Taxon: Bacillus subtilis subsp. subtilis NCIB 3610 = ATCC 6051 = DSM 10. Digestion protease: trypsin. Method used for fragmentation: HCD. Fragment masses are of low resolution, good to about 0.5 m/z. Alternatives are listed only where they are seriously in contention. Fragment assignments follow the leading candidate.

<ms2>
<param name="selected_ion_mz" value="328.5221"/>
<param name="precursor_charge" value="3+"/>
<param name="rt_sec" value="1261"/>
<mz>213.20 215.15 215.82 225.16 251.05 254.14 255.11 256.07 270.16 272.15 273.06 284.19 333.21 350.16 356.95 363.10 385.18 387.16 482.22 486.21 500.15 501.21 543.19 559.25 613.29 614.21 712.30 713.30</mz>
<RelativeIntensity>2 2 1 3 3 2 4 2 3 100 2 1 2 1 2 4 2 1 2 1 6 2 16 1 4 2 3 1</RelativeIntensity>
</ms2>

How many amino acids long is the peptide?
The peptide is 9 residues long.

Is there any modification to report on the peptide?
No, none.

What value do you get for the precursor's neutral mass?
Mass (neutral) 982.544 Da, computed as (m/z − 1.00728) × 3.

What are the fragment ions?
{"y3": 363.10, "y4": 500.15, "y4 2+": 251.05, "y5": 613.29, "y6": 712.30, "b3": 272.15, "y4 iso1": 501.21, "y5 iso1": 614.21, "y6 iso1": 713.30}

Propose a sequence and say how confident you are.
TGLVIHSEK, 99%

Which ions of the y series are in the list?
y3, y4, y5 and y6.